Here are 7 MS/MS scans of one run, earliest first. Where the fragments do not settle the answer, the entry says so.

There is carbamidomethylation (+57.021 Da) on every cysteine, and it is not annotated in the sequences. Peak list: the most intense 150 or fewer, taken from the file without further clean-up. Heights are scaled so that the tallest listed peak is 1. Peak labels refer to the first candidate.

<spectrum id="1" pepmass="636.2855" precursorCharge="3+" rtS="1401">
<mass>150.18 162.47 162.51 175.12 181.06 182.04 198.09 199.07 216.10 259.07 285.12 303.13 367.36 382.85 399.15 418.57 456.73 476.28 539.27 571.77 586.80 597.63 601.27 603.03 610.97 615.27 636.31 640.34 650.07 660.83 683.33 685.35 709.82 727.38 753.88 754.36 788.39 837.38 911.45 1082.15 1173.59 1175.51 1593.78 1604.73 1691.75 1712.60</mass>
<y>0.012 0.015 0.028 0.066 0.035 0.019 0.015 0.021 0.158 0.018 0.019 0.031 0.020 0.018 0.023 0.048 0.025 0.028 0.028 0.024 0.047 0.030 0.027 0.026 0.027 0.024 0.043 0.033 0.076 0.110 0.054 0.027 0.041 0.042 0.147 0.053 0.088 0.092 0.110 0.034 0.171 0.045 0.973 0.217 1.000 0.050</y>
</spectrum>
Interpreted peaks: 175.12 is y1+, 640.34 is y5+, 727.38 is y6+, 911.45 is y8+, 1175.51 is y10+, 709.82 is y12++, 1604.73 is y13+, 1691.75 is y14+, 216.10 is b2+, 303.13 is b3+, 539.27 is y10-H3PO4++, 660.83 is y12-H3PO4++, 753.88 is y13-H3PO4++, 1593.78 is y14-H3PO4+, 837.38 is y14-H2O++, 198.09 is b2-H2O+, 199.07 is b2-NH3+, 285.12 is b3-H2O+
Interpretation: SQSWSRPS[+79.9663]PSSSSYKR
Estimated confidence: 0.98
Theoretical neutral mass: 1905.8371 Da
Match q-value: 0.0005

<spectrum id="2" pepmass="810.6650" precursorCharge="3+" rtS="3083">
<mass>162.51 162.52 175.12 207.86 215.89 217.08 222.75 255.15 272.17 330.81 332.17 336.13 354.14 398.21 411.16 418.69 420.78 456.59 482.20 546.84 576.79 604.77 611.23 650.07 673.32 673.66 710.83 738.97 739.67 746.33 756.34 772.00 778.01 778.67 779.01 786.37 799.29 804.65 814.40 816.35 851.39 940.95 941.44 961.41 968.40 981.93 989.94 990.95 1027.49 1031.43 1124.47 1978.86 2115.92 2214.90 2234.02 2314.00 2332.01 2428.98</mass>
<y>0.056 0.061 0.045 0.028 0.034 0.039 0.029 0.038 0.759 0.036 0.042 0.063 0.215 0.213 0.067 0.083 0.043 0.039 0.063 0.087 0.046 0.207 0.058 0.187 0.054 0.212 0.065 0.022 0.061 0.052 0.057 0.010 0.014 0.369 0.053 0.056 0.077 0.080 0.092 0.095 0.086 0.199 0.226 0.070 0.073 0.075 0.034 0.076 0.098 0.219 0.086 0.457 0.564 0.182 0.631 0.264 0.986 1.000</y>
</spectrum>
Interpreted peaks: 175.12 is y1+, 272.17 is y2+, 799.29 is y7+, 1124.47 is y10+, 217.08 is b2+, 354.14 is b3+, 411.16 is b4+, 482.20 is b5+, 611.23 is b6+, 816.35 is b14++, 255.15 is y2-NH3+, 398.21 is y4-H3PO4+, 814.40 is y8-H3PO4+, 961.41 is y17-H3PO4++, 1978.86 is y18-H3PO4+, 989.94 is y18-H3PO4++, 2115.92 is y19-H3PO4+, 336.13 is b3-H2O+, 604.77 is b11-H3PO4++, 710.83 is b13-H3PO4++, 778.01 is p-H3PO4+++, 804.65 is p-H2O+++
Interpretation: TDHGAEIVCRS[+79.9663]PDISTDGS[+79.9663]PR
Estimated confidence: 0.98
Theoretical neutral mass: 2428.9720 Da

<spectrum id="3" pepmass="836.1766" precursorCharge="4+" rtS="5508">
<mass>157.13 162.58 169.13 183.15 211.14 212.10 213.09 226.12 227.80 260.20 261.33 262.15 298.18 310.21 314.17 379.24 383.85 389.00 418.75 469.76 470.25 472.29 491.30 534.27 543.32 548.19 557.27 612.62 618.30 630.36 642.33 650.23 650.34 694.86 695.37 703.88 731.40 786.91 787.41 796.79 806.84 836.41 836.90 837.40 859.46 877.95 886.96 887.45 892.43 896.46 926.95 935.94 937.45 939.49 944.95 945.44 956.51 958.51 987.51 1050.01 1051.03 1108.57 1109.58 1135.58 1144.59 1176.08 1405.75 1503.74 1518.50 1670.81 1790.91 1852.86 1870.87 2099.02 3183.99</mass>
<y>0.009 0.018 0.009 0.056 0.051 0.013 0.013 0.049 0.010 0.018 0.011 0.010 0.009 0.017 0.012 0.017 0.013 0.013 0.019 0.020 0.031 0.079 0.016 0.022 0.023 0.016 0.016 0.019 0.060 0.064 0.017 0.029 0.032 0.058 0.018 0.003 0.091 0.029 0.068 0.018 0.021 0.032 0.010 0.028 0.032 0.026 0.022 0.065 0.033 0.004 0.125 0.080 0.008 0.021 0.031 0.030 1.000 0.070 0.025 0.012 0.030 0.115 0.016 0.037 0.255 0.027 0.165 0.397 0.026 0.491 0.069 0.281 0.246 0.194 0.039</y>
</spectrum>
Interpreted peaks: 262.15 is y2+, 472.29 is y4+, 543.32 is y5+, 630.36 is y6+, 731.40 is y7+, 859.46 is y8+, 956.51 is y9+, 1144.59 is y11+, 892.43 is y25+++, 694.86 is b12++, 1503.74 is b13+, 534.27 is b14+++, 944.95 is b17++, 2099.02 is b19+, 1050.01 is b19++, 939.49 is y9-NH3+, 469.76 is y9-H2O++, 470.25 is y9-NH3++, 1405.75 is b13-H3PO4+, 1790.91 is b17-H3PO4+, 1870.87 is b17-H2O+, 935.94 is b17-H2O++, 183.15 is int. PL-CO, 211.14 is int. PL, 212.10 is int. PN, 213.09 is int. DP, 226.12 is int. PQ, 310.21 is int. PLV
Interpretation: IRPVSNRLS[+79.9663]LGDDPNSSPLVSTPQTSAPLSR
Estimated confidence: 0.55
Next best: IRPVS[+79.9663]NRLSLGDDPNSSPLVSTPQTSAPLSR (0.30)

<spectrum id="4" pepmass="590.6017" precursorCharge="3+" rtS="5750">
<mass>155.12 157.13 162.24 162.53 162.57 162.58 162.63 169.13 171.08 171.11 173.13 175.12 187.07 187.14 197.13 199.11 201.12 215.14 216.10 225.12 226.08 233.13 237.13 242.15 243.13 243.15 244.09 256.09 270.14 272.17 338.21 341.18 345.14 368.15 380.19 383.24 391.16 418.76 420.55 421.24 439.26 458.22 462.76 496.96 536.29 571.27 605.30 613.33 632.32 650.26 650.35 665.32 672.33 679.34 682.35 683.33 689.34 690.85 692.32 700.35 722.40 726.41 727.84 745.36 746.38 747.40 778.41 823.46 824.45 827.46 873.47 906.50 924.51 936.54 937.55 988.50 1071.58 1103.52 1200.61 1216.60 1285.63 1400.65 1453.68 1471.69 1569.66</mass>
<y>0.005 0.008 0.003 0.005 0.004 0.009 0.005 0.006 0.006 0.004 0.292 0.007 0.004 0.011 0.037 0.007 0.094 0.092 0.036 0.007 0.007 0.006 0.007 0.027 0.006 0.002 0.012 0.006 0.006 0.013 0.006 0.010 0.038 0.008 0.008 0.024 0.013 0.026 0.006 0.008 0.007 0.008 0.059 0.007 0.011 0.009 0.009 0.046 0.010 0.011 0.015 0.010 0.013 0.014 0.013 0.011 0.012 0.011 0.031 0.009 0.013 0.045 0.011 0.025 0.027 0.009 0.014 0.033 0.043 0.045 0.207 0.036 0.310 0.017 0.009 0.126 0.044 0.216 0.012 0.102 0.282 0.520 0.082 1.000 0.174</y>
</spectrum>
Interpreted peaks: 175.12 is y1+, 272.17 is y2+, 689.34 is y5+, 873.47 is y7+, 988.50 is y8+, 1103.52 is y9+, 1216.60 is y10+, 692.32 is y11++, 1569.66 is y13+, 201.12 is b2+, 571.27 is y4-NH3+, 672.33 is y5-NH3+, 1285.63 is y11-H3PO4+, 1471.69 is y13-H3PO4+, 1400.65 is b13-H3PO4+, 173.13 is a2+, 187.07 is int. AD, 187.14 is int. LT-CO, 197.13 is int. LT-H2O, 215.14 is int. LT
Interpretation: SLADS[+79.9663]IDDALTCRPR
Estimated confidence: 0.95
Theoretical neutral mass: 1768.7815 Da
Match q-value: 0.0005
Likely also present: ELLTNEFPTLTEHVK, 3+, precursor 590.98. Ions: 243.13 is b2+, 383.24 is y3+, 613.33 is y5+, 700.35 is b6+, 726.41 is y6+, 827.46 is y7+, 924.51 is y8+, 1071.58 is y9+

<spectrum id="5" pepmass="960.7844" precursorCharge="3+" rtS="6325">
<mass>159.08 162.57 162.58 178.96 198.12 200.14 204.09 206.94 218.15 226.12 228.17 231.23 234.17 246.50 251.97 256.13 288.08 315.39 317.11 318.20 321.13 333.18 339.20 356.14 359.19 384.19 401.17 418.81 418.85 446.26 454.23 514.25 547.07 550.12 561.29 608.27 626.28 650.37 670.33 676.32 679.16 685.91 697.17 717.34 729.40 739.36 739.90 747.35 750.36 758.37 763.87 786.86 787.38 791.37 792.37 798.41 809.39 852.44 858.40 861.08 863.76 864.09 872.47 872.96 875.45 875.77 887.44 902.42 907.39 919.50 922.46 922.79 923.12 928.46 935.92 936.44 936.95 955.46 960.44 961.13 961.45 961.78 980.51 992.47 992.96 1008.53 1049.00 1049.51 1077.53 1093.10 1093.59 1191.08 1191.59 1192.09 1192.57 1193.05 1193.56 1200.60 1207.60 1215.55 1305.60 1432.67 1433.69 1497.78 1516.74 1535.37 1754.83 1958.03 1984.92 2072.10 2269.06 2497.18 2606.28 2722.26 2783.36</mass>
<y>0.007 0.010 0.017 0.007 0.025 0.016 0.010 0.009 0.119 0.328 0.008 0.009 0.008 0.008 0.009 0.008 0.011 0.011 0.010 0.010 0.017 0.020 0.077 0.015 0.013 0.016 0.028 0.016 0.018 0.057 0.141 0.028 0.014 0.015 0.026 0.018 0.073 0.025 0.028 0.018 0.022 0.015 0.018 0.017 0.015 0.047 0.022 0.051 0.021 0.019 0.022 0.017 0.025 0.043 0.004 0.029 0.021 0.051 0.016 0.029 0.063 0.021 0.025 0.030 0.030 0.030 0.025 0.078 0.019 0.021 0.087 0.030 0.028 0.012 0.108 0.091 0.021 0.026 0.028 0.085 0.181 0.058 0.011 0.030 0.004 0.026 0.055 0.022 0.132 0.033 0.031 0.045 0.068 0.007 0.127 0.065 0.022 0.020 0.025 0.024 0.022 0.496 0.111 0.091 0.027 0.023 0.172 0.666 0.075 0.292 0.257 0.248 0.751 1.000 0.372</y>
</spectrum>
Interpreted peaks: 218.15 is y2+, 333.18 is y3+, 446.26 is y4+, 561.29 is y5+, 676.32 is y6+, 747.35 is y7+, 875.45 is y8+, 1077.53 is y10+, 1432.67 is y13+, 935.92 is y17++, 992.47 is y18++, 1049.00 is y19++, 2269.06 is y21+, 2497.18 is y23+, 2722.26 is y25+, 159.08 is b2+, 256.13 is b3+, 384.19 is b4+, 200.14 is y2-H2O+, 758.37 is y14-H3PO4++, 288.08 is int. DGD, 339.20 is int. PQI, 356.14 is int. PEE, 401.17 is int. IDGD, 454.23 is int. PQID, 626.28 is int. PQIDGD, 1049.51 is y19++ M+1
Interpretation: SAPQIDGDLIGVTT[+79.9663]PEETTKADDLDAK
Estimated confidence: 0.95
Theoretical neutral mass: 2879.3325 Da

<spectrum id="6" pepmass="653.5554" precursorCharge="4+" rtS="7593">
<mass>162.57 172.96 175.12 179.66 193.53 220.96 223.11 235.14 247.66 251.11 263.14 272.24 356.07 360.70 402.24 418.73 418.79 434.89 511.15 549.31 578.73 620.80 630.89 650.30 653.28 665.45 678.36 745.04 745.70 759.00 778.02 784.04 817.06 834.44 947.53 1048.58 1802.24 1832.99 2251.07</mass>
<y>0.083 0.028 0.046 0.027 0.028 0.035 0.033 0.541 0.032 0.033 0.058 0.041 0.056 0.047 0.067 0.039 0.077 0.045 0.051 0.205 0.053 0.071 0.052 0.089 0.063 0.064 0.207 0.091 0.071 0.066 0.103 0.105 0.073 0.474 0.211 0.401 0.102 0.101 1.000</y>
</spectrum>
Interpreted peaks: 175.12 is y1+, 402.24 is y3+, 549.31 is y4+, 678.36 is y5+, 834.44 is y7+, 947.53 is y8+, 1048.58 is y9+, 263.14 is b2+, 2251.07 is y19-H3PO4+, 235.14 is a2+
Interpretation: YVTDRFDS[+79.9663]QSFHTIGVEFLNR
Estimated confidence: 0.40
Next best: YVTDRFDSQS[+79.9663]FHTIGVEFLNR (0.35); YVT[+79.9663]DRFDSQSFHTIGVEFLNR (0.15)

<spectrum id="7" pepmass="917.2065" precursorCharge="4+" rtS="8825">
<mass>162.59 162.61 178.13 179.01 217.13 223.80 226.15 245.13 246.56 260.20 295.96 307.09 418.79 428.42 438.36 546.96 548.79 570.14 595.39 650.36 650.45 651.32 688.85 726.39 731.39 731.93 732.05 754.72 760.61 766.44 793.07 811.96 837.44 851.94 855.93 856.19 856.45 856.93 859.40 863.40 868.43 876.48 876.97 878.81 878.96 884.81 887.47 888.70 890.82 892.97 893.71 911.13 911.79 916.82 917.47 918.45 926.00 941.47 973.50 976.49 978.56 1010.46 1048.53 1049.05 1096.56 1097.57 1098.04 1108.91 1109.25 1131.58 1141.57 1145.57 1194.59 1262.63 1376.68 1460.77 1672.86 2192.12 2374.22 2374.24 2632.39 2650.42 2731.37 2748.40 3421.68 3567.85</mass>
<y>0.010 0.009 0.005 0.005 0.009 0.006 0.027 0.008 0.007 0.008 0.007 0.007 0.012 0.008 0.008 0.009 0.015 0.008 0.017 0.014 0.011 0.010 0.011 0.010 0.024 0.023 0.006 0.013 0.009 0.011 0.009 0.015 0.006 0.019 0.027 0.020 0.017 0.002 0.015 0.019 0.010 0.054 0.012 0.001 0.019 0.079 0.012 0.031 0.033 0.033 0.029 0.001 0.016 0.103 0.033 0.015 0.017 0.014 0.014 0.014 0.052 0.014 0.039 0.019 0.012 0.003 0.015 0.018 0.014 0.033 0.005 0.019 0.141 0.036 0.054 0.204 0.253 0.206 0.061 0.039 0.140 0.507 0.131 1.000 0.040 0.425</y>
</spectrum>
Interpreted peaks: 260.20 is y2+, 595.39 is y10++, 731.93 is y13++, 811.96 is y14++, 876.48 is y15++, 926.00 is y16++, 2192.12 is y19+, 1096.56 is y19++, 731.39 is y19+++, 973.50 is y25+++, 3421.68 is y29+, 245.13 is b2+, 651.32 is b5+, 863.40 is b7+, 1010.46 is b8+, 1194.59 is b10+, 2374.24 is y21-H3PO4+, 1376.68 is b12-H3PO4+, 688.85 is b12-H3PO4++, 859.40 is b15-H3PO4++, 217.13 is a2+
Interpretation: FPYSRPDFLALS[+79.9663]PDEVECSADHISRPILILK
Estimated confidence: 0.90
Theoretical neutral mass: 3664.8001 Da
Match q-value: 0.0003

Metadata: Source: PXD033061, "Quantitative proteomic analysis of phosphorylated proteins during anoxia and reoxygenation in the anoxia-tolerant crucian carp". The sample under study is from Carassius carassius. Recorded for this sample: material: brain; extract: phosphopeptides (TiO2 enrichment). enzyme=trypsin. The mass spectrometer used for acquisition was Q Exactive.